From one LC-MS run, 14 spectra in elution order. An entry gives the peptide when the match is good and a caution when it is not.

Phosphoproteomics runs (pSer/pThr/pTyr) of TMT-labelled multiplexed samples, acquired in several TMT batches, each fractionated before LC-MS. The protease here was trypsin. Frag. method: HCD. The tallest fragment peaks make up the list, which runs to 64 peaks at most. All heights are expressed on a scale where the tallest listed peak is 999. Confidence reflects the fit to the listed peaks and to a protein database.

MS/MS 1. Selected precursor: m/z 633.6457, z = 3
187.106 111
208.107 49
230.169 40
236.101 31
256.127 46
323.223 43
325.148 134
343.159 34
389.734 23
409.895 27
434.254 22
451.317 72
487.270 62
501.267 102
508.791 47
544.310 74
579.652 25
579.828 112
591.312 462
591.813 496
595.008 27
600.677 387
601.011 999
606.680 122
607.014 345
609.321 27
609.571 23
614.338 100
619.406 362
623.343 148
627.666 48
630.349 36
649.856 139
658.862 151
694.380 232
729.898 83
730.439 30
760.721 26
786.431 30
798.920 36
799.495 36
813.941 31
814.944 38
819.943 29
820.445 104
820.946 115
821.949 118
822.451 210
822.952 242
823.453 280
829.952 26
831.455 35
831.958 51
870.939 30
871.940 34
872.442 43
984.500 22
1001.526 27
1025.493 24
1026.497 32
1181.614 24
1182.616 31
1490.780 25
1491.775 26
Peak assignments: y2+ +PA = 187.106, b8++ = 508.791, b9++ +A = 544.310, b10++ +A = 579.828, b11++ +S = 623.343, b12++ +A = 658.862, b13++ +A = 694.380, b14++ +A = 729.898, y3-H3PO4+ = 256.127, y4-H3PO4+ = 343.159, b11-H2O++ = 614.338, b12-H2O++ = 649.856
Best candidate: (tmtpro)-RPAASSAAAASAAASS(ph)PA
ID confidence: 0.85
Also possible: (tmtpro)-RPAASSAAAASAAAS(ph)SPA - 0.10
The peaks do not settle the modification site.
Calculated monoisotopic mass: 1897.9220 Da

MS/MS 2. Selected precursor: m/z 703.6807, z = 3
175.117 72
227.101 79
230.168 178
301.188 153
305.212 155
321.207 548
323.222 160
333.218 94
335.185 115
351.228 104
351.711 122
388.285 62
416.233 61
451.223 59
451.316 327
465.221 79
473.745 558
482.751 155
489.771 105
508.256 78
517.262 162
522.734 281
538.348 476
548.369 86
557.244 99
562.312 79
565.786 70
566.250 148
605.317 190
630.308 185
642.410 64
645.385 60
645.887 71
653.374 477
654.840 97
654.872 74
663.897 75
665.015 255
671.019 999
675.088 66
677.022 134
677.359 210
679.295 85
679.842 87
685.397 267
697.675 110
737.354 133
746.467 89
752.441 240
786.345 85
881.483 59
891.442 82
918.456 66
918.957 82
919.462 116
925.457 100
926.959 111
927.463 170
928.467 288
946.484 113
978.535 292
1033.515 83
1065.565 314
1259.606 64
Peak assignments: y1+ +K(tmtpro) = 451.316, y2+ +S = 538.348, y3+ +D = 653.374, y4+ +V = 752.441, y5+ +E = 881.483, y6+ +P = 978.535, y6++ = 489.771, y7+ +S = 1065.565, b5++ = 465.221, b6++ +D = 522.734, b7++ +S = 566.250, b9++ +PE = 679.295, b11++ +VD = 786.345, b3-H3PO4++ = 301.188, b4-H3PO4++ = 351.711, b5-H3PO4++ = 416.233, b6-H3PO4+ = 946.484, b6-H3PO4++ = 473.745, b7-H3PO4+ = 1033.515, b7-H3PO4++ = 517.262, b7-H2O++ = 557.244, b8-H3PO4++ = 565.786, b9-H3PO4+ = 1259.606, b9-H3PO4++ = 630.308, b10-H3PO4++ = 679.842, b11-H3PO4++ = 737.354, parent-H3PO4+++ = 671.019, parent-H2O+++ = 697.675, internal PE = 227.101, tag ion = 305.212
Best candidate: (tmtpro)-RAS(ph)TEDSPEVDSK(tmtpro)
ID confidence: 0.95
Also possible: (tmtpro)-RAST(ph)EDSPEVDSK(tmtpro) - 0.05
The peaks do not settle the modification site.
Calculated monoisotopic mass: 2108.0284 Da | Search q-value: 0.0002

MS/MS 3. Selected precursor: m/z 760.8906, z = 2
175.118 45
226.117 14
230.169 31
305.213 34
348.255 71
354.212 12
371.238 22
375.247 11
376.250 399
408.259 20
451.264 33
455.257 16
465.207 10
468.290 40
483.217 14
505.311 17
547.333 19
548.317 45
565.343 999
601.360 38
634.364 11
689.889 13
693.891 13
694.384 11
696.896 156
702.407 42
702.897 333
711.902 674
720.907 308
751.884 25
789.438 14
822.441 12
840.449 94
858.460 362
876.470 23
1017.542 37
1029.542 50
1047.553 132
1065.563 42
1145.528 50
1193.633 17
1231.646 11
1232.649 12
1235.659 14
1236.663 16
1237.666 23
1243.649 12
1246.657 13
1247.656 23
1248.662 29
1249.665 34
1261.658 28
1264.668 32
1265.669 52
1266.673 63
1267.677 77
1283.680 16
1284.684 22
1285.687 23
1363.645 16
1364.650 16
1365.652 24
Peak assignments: y1+ +R = 175.118, y3+ +PV = 371.238, y4+ +P = 468.290, y5+ +P = 565.343, y10+ = 1145.528, b1+ +(tmtpro)-A = 376.250, b3+ +PQ = 601.360, b4+ +T = 702.407, b5+ +S = 789.438, y3-NH3+ = 354.212, y4-NH3+ = 451.264, y5-NH3+ = 548.317, y6-H3PO4+ = 634.364, y8-H3PO4+ = 822.441, y10-H3PO4+ = 1047.553, b6-H3PO4+ = 858.460, a1+ = 348.255, parent-H3PO4++ = 711.902, parent-H2O++ = 751.884, internal PQ = 226.117, tag ion = 305.213
Best candidate: (tmtpro)-APQTSS(ph)PPPVR
ID confidence: 0.99
Also possible: none in contention
Calculated monoisotopic mass: 1519.7720 Da | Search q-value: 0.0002

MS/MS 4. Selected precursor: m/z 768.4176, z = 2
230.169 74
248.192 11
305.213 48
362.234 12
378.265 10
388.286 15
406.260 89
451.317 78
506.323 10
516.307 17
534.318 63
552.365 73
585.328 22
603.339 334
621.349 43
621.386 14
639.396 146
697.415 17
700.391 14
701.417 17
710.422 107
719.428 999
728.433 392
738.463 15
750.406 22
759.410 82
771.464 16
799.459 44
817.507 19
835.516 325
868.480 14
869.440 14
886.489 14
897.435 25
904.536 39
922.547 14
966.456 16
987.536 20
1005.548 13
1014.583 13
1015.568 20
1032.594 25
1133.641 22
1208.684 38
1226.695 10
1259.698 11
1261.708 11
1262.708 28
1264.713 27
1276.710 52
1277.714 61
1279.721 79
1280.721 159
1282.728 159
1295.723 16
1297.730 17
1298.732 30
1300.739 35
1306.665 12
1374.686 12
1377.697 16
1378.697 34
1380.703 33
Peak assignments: y1+ +K(tmtpro) = 451.317, y2+ +T = 552.365, y3+ +S = 639.396, y4+ +V = 738.463, y5+ +P = 835.516, b1+ +(tmtpro)-T = 406.260, b2+ +Q = 534.318, b5+ +S(ph)PV = 897.435, y3-H2O+ = 621.386, y5-H2O+ = 817.507, y6-H3PO4+ = 904.536, y7-H3PO4+ = 1032.594, b2-H2O+ = 516.307, b3-H3PO4+ = 603.339, b4-H3PO4+ = 700.391, b5-H3PO4+ = 799.459, b6-H3PO4+ = 886.489, b6-H2O+ = 966.456, b7-H3PO4+ = 987.536, a1+ = 378.265, a2+ = 506.323, a5+ = 869.440, parent-H3PO4++ = 719.428, parent-H2O++ = 759.410, tag ion = 305.213
Best candidate: (tmtpro)-TQS(ph)PVSTK(tmtpro)
ID confidence: 0.99
Also possible: none in contention
Calculated monoisotopic mass: 1534.8253 Da | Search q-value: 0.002

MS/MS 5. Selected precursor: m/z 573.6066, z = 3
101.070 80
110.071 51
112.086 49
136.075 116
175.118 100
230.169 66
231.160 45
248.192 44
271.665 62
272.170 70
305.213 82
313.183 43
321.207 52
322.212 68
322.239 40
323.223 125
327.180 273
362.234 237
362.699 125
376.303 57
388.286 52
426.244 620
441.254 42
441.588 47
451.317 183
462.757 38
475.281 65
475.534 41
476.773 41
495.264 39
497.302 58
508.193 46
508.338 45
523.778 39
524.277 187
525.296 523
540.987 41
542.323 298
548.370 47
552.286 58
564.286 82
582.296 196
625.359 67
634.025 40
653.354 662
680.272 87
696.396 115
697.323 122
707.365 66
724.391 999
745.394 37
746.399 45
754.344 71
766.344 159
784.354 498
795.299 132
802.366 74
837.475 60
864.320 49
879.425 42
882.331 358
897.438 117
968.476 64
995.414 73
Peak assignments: y1+ +R = 175.118, y2+ +P = 272.170, y4+ +PG = 426.244, y6+ +SS(ph) = 680.272, y7+ +D = 795.299, y8+ +S = 882.331, y9+ +L = 995.414, b1+ +(tmtpro)-G = 362.234, b2+ +Y = 525.296, b3+ +Q = 653.354, b4+ +A = 724.391, b5+ +L = 837.475, y5-H3PO4+ = 495.264, y6-H3PO4+ = 582.296, y7-H3PO4+ = 697.323, y8-H3PO4+ = 784.354, y8-H2O+ = 864.320, y9-H3PO4+ = 897.438, y10-H3PO4+ = 968.476, b4-NH3+ = 707.365, a2+ = 497.302, a3+ = 625.359, a4+ = 696.396, internal QAL = 313.183, Imm-Q = 101.070, Imm-R-NH3 = 112.086, Imm-Y = 136.075, tag ion = 305.213
Best candidate: (tmtpro)-GYQALSDSS(ph)PGPR
ID confidence: 0.90
Also possible: (tmtpro)-GYQALSDS(ph)SPGPR - 0.10
The peaks do not settle the modification site.
Calculated monoisotopic mass: 1717.7997 Da | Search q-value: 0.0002

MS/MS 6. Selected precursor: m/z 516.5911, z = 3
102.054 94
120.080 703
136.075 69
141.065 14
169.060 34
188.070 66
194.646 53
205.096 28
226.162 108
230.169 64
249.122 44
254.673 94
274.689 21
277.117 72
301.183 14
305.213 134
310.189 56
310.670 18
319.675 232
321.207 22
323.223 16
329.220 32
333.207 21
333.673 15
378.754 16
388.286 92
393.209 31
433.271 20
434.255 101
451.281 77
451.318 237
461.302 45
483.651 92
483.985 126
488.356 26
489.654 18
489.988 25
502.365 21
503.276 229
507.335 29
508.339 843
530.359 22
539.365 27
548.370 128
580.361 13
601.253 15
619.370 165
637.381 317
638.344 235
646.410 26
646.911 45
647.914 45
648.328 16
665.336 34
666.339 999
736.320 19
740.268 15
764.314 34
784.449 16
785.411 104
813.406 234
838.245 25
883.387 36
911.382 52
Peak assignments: y1+ +K(tmtpro) = 451.318, y1++ = 226.162, y2+ +G = 508.339, y2++ = 254.673, y3+ +E = 637.381, y4+ +F = 784.449, b1+ +(tmtpro)-E = 434.255, b2+ +S(ph) = 601.253, b3+ +Y = 764.314, b4+ +F = 911.382, y3-H2O+ = 619.370, y3-H2O++ = 310.189, b2-H3PO4+ = 503.276, b3-H3PO4+ = 666.339, b4-H3PO4+ = 813.406, a3+ = 736.320, a4+ = 883.387, internal FE-CO = 249.122, internal FE = 277.117, Imm-E = 102.054, Imm-F = 120.080, Imm-Y = 136.075, tag ion = 305.213
Best candidate: (tmtpro)-ES(ph)YFEGK(tmtpro)
ID confidence: 0.99
Also possible: none in contention
Calculated monoisotopic mass: 1546.7566 Da | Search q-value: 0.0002

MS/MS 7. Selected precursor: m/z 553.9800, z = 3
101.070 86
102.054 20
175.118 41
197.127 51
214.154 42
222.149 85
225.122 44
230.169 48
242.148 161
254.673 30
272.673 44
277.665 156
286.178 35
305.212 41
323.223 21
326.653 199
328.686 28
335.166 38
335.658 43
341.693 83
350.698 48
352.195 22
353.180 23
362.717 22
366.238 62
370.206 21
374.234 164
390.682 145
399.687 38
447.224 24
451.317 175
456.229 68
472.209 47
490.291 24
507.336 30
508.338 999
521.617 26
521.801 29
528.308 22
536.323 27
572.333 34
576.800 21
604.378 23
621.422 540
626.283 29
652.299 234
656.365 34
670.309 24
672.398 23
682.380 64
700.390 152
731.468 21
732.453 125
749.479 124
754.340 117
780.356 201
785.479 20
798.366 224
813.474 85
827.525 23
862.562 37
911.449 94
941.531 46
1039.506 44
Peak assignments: y1+ +K(tmtpro) = 451.317, y2+ +G = 508.338, y2++ = 254.673, y3+ +L = 621.422, y4+ +Q = 749.479, y5+ +L = 862.562, b1+ +(tmtpro)-S(ph) = 472.209, b3+ +PT = 670.309, b4+ +Q = 798.366, b5+ +L = 911.449, b6+ +Q = 1039.506, y4-H2O+ = 731.468, y4-NH3+ = 732.453, b3-H3PO4+ = 572.333, b3-H2O+ = 652.299, b4-H3PO4+ = 700.390, b4-H2O+ = 780.356, b5-H3PO4+ = 813.474, b6-H3PO4+ = 941.531, internal QL-CO = 214.154, internal QL = 242.148, internal QLQ = 370.206, Imm-Q = 101.070, tag ion = 305.212
Best candidate: (tmtpro)-S(ph)PTQLQLGK(tmtpro)
ID confidence: 0.99
Also possible: none in contention
Calculated monoisotopic mass: 1658.9254 Da | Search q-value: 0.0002

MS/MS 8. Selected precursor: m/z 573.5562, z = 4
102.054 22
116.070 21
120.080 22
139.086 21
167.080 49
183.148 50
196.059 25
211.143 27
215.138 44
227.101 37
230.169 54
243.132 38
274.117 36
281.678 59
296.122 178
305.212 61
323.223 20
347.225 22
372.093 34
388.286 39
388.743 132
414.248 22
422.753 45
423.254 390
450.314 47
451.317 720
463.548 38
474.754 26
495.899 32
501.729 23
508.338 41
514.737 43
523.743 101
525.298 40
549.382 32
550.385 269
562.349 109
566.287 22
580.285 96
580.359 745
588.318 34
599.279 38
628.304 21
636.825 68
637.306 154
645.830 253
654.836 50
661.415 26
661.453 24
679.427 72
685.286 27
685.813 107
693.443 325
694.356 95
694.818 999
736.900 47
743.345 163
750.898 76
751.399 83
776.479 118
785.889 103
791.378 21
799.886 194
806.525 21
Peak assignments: y1+ +K(tmtpro) = 451.317, y2+ +E = 580.359, y3+ +I = 693.443, y3++ = 347.225, y4+ +L = 806.525, b6++ = 523.743, b7++ +L = 580.285, b8++ +N = 637.306, b9++ +D = 694.818, b10++ +P = 743.345, b11++ +L = 799.886, y2-H2O+ = 562.349, y2-H2O++ = 281.678, b6-H3PO4++ = 474.754, b6-H2O++ = 514.737, b8-H3PO4++ = 588.318, b8-H2O++ = 628.304, b9-H3PO4++ = 645.830, b9-H2O++ = 685.813, b10-H3PO4++ = 694.356, b11-H3PO4++ = 750.898, b11-NH3++ = 791.378, internal PL-CO = 183.148, internal PL = 211.143, internal EL-CO = 215.138, internal EL = 243.132, Imm-E = 102.054, tag ion = 305.212, b11-H3PO4++ 13C = 751.399
Best candidate: (tmtpro)-SRSTT(ph)ELNDPLIEK(tmtpro)
ID confidence: 0.30
Also possible: (tmtpro)-S(ph)RSTTELNDPLIEK(tmtpro) - 0.25; (tmtpro)-SRS(ph)TTELNDPLIEK(tmtpro) - 0.20; (tmtpro)-SRST(ph)TELNDPLIEK(tmtpro) - 0.20
The peaks do not settle the modification site.

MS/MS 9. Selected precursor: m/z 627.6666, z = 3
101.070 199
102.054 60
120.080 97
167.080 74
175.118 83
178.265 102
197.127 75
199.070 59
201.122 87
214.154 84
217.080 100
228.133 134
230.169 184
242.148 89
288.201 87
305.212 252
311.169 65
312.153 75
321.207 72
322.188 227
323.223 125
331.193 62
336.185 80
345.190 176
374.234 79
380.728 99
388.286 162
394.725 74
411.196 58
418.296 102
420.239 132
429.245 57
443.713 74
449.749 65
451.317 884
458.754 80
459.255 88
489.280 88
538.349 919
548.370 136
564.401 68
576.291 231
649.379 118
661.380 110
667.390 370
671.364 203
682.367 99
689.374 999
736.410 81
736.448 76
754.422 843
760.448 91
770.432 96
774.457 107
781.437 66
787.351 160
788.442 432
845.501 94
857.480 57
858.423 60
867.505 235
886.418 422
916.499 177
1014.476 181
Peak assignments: y1+ +K(tmtpro) = 451.317, y2+ +S = 538.349, y3+ +E = 667.390, y4+ +S = 754.422, y5+ +L = 867.505, b1+ +(tmtpro)-D = 420.239, b4+ +SS(ph)L = 787.351, b5+ +V = 886.418, b6+ +Q = 1014.476, y3-H2O+ = 649.379, y4-H2O+ = 736.410, y6-H2O++ = 489.280, b3-H3PO4+ = 576.291, b4-H3PO4+ = 689.374, b5-H3PO4+ = 788.442, b6-H3PO4+ = 916.499, a5+ = 858.423, internal SE-H2O = 199.070, internal LS = 201.122, internal QL-CO = 214.154, internal SE = 217.080, internal VQ = 228.133, internal QL = 242.148, Imm-Q = 101.070, Imm-E = 102.054, tag ion = 305.212
Best candidate: (tmtpro)-DSS(ph)LVQLSESK(tmtpro)
ID confidence: 0.65
Also possible: (tmtpro)-DS(ph)SLVQLSESK(tmtpro) - 0.30
The peaks do not settle the modification site.

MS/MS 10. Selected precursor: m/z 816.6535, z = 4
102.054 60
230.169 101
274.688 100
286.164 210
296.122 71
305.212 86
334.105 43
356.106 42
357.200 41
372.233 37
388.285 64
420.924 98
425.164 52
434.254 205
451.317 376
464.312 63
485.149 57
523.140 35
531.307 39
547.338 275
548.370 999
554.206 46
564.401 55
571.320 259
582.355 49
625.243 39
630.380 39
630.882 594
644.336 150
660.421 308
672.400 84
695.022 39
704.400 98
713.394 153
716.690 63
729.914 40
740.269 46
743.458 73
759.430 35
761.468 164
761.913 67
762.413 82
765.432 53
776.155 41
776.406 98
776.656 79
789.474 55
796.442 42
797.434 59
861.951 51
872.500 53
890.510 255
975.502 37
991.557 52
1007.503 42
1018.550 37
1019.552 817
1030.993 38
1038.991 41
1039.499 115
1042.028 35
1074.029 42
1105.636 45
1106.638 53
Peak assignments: y1+ +K(tmtpro) = 451.317, y2+ +P = 548.370, y2++ = 274.688, y16++ = 1039.499, b1+ +(tmtpro)-E = 434.254, b2++ +H = 286.164, y16-NH3++ = 1030.993, Imm-E = 102.054, tag ion = 305.212
Best candidate: (tmtpro)-EHEIVAN(deam)SNMDQALPETNEEASPK(tmtpro) isolated at M+1
ID confidence: 0.10
Also possible: (tmtpro)-EHEIVANSN(deam)MDQALPETNEEASPK(tmtpro) isolated at M+1 - 0.05; (tmtpro)-EHEIVANSNMDQALPETN(deam)EEASPK(tmtpro) isolated at M+1 - 0.05

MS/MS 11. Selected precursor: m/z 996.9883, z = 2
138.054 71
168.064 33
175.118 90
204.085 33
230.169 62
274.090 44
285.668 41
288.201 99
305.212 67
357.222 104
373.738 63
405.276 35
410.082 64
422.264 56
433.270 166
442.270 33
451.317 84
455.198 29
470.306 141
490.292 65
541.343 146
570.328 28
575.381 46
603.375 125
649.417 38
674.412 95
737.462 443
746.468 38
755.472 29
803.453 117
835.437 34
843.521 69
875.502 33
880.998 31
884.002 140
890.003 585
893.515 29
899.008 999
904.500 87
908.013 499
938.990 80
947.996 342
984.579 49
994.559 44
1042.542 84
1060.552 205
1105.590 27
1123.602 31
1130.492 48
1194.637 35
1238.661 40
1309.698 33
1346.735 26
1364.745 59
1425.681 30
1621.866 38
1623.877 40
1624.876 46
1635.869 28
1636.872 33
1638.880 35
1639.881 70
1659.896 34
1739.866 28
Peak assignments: y1+ +R = 175.118, y2+ +L = 288.201, y3+ +S(ph) = 455.198, y7+ = 835.437, b1+ +(tmtpro)-Q = 433.270, b2+ +G = 490.292, b3+ +L = 603.375, b4+ +A = 674.412, b5+ +E = 803.453, b6+ +T = 904.500, b11+ = 1425.681, y3-H3PO4+ = 357.222, y4-H3PO4+ = 470.306, y5-H3PO4+ = 541.343, y7-H3PO4+ = 737.462, b8-H3PO4+ = 1060.552, a1+ = 405.276, a3+ = 575.381, parent-H3PO4++ = 947.996, tag ion = 305.212
Best candidate: (tmtpro)-QGLAETSS(ph)PVAIS(ph)LR
ID confidence: 0.90
Also possible: (tmtpro)-QGLAETS(ph)SPVAIS(ph)LR - 0.10
The peaks do not settle the modification site.
Calculated monoisotopic mass: 1991.9655 Da | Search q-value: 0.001

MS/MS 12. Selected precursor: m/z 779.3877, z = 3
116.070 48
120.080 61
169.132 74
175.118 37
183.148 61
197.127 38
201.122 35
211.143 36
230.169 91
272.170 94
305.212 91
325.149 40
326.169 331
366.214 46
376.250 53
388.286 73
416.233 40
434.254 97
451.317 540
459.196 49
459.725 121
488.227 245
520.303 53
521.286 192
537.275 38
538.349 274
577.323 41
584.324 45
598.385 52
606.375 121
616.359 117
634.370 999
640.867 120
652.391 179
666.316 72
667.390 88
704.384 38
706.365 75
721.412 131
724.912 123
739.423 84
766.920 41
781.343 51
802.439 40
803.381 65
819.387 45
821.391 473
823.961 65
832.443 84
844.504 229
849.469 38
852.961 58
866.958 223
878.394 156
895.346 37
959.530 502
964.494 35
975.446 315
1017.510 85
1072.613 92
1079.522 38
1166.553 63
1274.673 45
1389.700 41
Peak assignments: y1+ +K(tmtpro) = 451.317, y2+ +S = 538.349, y3+ +N = 652.391, y4+ +S(ph) = 819.387, b1+ +(tmtpro)-E = 434.254, b2+ +S = 521.286, b3+ +L = 634.370, b5+ +PL = 844.504, b6+ +D = 959.530, b7+ +L = 1072.613, b9+ +SD = 1274.673, b10+ +D = 1389.700, y4-H3PO4+ = 721.412, y5-H3PO4+ = 849.469, y6-H3PO4+ = 964.494, y7-H3PO4+ = 1079.522, y8-H3PO4+ = 1166.553, b3-H2O+ = 616.359, a3+ = 606.375, internal LP-CO = 183.148, internal SL = 201.122, internal LP = 211.143, internal PLD = 326.169, tag ion = 305.212
Best candidate: (tmtpro)-ESLPLDLSDDQS(ph)NSK(tmtpro)
ID confidence: 0.99
Also possible: none in contention
Calculated monoisotopic mass: 2335.1441 Da | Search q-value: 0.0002

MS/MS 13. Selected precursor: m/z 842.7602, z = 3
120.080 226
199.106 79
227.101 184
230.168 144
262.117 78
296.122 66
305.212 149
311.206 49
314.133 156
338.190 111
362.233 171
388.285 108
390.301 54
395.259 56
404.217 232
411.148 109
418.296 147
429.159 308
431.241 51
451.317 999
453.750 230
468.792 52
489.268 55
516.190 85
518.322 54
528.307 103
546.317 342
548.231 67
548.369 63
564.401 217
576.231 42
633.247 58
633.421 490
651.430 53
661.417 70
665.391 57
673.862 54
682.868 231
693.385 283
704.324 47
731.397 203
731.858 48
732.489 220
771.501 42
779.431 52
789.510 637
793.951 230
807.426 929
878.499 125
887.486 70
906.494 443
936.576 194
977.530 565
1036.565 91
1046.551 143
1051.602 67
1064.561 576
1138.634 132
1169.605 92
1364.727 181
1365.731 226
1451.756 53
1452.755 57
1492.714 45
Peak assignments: y1+ +K(tmtpro) = 451.317, y2+ +L = 564.401, y3+ +S(ph) = 731.397, y5+ +GV = 887.486, y10++ = 731.858, b1+ +(tmtpro)-G = 362.233, b3+ +PS = 546.317, b4+ +F = 693.385, b5+ +N = 807.426, b6+ +V = 906.494, b7+ +A = 977.530, b8+ +S = 1064.561, b12+ = 1492.714, y3-H3PO4+ = 633.421, y4-H3PO4+ = 732.489, y5-H3PO4+ = 789.510, y5-H3PO4++ = 395.259, y6-H3PO4+ = 936.576, y6-H3PO4++ = 468.792, y7-H3PO4+ = 1051.602, y8-H3PO4+ = 1138.634, y10-H3PO4+ = 1364.727, y10-H3PO4++ = 682.868, y11-H3PO4+ = 1451.756, b3-H2O+ = 528.307, b8-H2O+ = 1046.551, a3+ = 518.322, a4+ = 665.391, a5+ = 779.431, a6+ = 878.499, a8+ = 1036.565, internal PE-CO = 199.106, internal PE = 227.101, internal FN = 262.117, internal SPE-H2O = 296.122, internal SPE = 314.133, internal PESD = 429.159, internal PESDFG = 633.247, Imm-F = 120.080, tag ion = 305.212, y10-H3PO4+ 13C = 1365.731, y11-H3PO4+ 13C = 1452.755
Best candidate: (tmtpro)-GPSFNVASPESDFGVS(ph)LK(tmtpro)
ID confidence: 0.99
Also possible: none in contention
Calculated monoisotopic mass: 2525.2700 Da | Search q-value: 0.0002

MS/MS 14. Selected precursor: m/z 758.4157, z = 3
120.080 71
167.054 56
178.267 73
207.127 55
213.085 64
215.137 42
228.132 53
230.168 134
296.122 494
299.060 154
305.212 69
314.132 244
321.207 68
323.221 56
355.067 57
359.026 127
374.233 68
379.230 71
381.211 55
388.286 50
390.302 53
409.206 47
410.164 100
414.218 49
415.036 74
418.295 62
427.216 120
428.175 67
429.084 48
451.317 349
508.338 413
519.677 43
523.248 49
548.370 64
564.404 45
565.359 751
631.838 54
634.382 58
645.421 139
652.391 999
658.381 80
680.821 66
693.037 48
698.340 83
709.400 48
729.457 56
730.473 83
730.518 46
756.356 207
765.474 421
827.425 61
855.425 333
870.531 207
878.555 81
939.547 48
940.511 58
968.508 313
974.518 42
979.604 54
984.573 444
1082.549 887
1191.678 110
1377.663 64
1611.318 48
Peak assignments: y1+ +K(tmtpro) = 451.317, y2+ +G = 508.338, y3+ +G = 565.359, y4+ +S = 652.391, y5+ +I = 765.474, y6+ +I = 878.555, y7+ +T = 979.604, y9+ +PD = 1191.678, b4+ = 756.356, b5+ +V = 855.425, b6+ +I = 968.508, b7+ +N = 1082.549, y4-H2O+ = 634.382, y5-H2O++ = 374.233, b4-H3PO4+ = 658.381, b6-H3PO4+ = 870.531, b7-H3PO4+ = 984.573, b10-H2O+ = 1377.663, a5+ = 827.425, a6+ = 940.511, internal PD = 213.085, internal TI = 215.137, internal IN = 228.132, internal PDT-H2O = 296.122, internal PDT = 314.132, internal PDTI = 427.216, internal NPDT = 428.175, tag ion = 305.212
Best candidate: (tmtpro)-S(ph)LGNVINPDTIISGGK(tmtpro)
ID confidence: 0.95
Also possible: none in contention
Calculated monoisotopic mass: 2272.2325 Da | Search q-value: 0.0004